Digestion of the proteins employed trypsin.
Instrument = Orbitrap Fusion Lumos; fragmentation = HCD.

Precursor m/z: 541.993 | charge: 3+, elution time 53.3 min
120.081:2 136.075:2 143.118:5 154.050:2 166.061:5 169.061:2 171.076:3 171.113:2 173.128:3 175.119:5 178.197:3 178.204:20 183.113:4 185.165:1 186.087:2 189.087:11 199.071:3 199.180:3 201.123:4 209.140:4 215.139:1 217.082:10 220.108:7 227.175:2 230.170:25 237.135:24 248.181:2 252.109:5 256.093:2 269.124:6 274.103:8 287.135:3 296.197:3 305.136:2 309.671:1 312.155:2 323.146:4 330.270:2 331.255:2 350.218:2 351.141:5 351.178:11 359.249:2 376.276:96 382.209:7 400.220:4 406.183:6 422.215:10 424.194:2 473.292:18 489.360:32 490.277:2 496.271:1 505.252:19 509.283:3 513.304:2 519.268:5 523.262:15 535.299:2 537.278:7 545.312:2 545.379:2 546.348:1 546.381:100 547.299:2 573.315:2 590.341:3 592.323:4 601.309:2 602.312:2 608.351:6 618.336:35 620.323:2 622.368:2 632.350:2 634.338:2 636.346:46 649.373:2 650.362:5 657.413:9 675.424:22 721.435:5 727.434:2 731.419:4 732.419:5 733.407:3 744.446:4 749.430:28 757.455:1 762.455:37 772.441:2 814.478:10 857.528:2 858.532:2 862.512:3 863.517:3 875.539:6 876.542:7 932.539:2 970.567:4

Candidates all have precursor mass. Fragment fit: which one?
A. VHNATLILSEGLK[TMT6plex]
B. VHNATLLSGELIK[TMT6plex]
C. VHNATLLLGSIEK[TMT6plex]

VHNATLILSEGLK[TMT6plex], labeled A. Count of matched b and y ions: 13 for A, 9 for B and 10 for C.

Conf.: secure, 99%
Assignments: y1 +K[TMT6plex] at 376.276; y2 +L at 489.360; y3 +G at 546.381; y4 +E at 675.424; y5 +S at 762.455; y6 +L at 875.539; b2 +VH at 237.135; b3 +N at 351.178; b4 +A at 422.215; b5 +T at 523.262; b6 +L at 636.346; b7 +I at 749.430; b8 +L at 862.512; y1-17 at 359.249; y4-18 at 657.413; y5-18 at 744.446; y6-18 at 857.528; b5-18 at 505.252; b6-18 at 618.336; b6-18(2+) at 309.671; b7-18 at 731.419; a2 at 209.140; a6 at 608.351; a7 at 721.435; int. GL-28 at 143.118; int. GL at 171.113; int. LS-28 at 173.128; int. LS-18 at 183.113; int. NA at 186.087; int. SE-28 at 189.087; int. SE-18 at 199.071; int. LI-28 at 199.180; int. LS at 201.123; int. TL at 215.139; int. SE at 217.082; int. LI at 227.175; int. HN at 252.109; int. SEG-18 at 256.093; int. NAT-18 at 269.124; int. SEG at 274.103; int. NAT at 287.135; int. HNA at 323.146; int. NATL at 400.220; int. HNAT at 424.194; tag ion at 230.170; y6 13C at 876.542